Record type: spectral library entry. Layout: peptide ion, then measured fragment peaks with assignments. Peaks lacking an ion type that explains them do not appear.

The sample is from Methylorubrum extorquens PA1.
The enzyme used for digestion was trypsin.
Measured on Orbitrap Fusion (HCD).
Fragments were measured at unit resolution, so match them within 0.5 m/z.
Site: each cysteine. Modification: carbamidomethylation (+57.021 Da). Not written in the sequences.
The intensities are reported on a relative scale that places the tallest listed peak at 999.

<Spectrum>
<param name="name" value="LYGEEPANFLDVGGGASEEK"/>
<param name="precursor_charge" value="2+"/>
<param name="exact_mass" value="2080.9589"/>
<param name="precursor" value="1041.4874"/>
<mz>734.4 746.2 316.1 1490.8 1491.9 136.2 1061.5 677.2 249.2 948.5 735.5 277.1 492.4 930.5 949.5 1322.6 334.2 833.5 1208.7 1473.7 435.3 1474.9 1619.8 445.2</mz>
<ab>999 833 771 760 716 489 466 459 400 380 273 272 272 257 253 237 198 183 180 167 164 151 146 133</ab>
<annotation>"y8" "y15++" "b3-H2O" "y15" "y15 M+1" "imm Y" "y11" "y7" "a2" "y10" "y8 M+1" "b2" "y4" "y10-H2O" "y10 M+1" "y13" "b3" "y9" "y12" "y15-NH3" "a4" "y15-NH3 M+1" "y16" "b4-H2O"</annotation>
</Spectrum>
Confidence: confident

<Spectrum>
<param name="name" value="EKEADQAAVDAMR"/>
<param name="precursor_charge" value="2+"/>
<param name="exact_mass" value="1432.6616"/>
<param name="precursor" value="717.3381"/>
<mz>708.3 492.3 175.2 1047.5 1176.6 662.4 861.5 377.2 240.2 976.5 288.2 733.3 1177.7 555.3 591.3 458.3 573.2 387.2 306.2 862.4</mz>
<ab>999 914 871 776 697 647 621 497 493 487 439 428 416 397 328 313 281 224 212 210</ab>
<annotation>"prec-H2O++" "y4" "y1" "y10" "y11" "y6" "y8" "y3" "b2-H2O" "y9" "y2-H2O" "y7" "y11 M+1" "b5-H2O" "y5" "b4" "b5" "b3" "y2" "y8 M+1"</annotation>
</Spectrum>
Confidence: confident

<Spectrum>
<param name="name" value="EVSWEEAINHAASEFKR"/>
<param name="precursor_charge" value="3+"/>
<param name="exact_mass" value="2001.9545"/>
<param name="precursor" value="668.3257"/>
<mz>888.0 751.5 201.2 586.7 686.9 530.6 159.1 622.3 563.4 298.2 844.8 937.4 175.0</mz>
<ab>999 811 758 589 409 367 338 297 270 270 244 182 160</ab>
<annotation>"y15++" "y13++" "a2" "y10++" "y12++" "y9++" "imm W" "y11++" "y14+++" "b3-H2O" "y14++" "y16++" "y1"</annotation>
</Spectrum>
Confidence: confident

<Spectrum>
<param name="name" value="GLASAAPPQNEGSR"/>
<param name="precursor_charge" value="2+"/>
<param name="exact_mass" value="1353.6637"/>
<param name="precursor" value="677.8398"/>
<mz>884.5 442.9 885.4 382.1 955.5 453.2 158.1 400.2 242.2 171.1 471.3 311.2 245.1 1026.5 787.5 175.2</mz>
<ab>999 816 268 237 223 221 215 186 168 153 146 143 129 121 108 87</ab>
<annotation>"y8" "y8++" "y8 M+1" "b5-H2O" "y9" "b6-H2O" "y1-NH3" "b5" "b3" "b2" "b6" "b4-H2O" "y2-NH3" "y10" "y7" "y1"</annotation>
</Spectrum>
Confidence: confident

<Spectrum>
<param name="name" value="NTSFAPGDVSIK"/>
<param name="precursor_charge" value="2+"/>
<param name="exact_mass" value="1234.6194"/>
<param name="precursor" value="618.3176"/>
<mz>715.5 216.1 609.1 786.5 1020.6 188.2 933.6 716.5 432.2 285.2 347.1 358.2 1021.5 120.2 521.3 303.1 503.2 787.4 129.2 446.3 199.0 147.2</mz>
<ab>999 573 356 325 282 203 198 193 168 157 131 126 124 96 95 94 90 80 78 75 70 65</ab>
<annotation>"y7" "b2" "prec-H2O++" "y8" "y10" "a2" "y9" "y7 M+1" "b4-H2O" "b3-H2O" "y3" "y7++" "y10 M+1" "imm F" "b5" "b3" "b5-H2O" "y8 M+1" "y1-H2O" "y4" "b2-NH3" "y1"</annotation>
</Spectrum>
Confidence: confident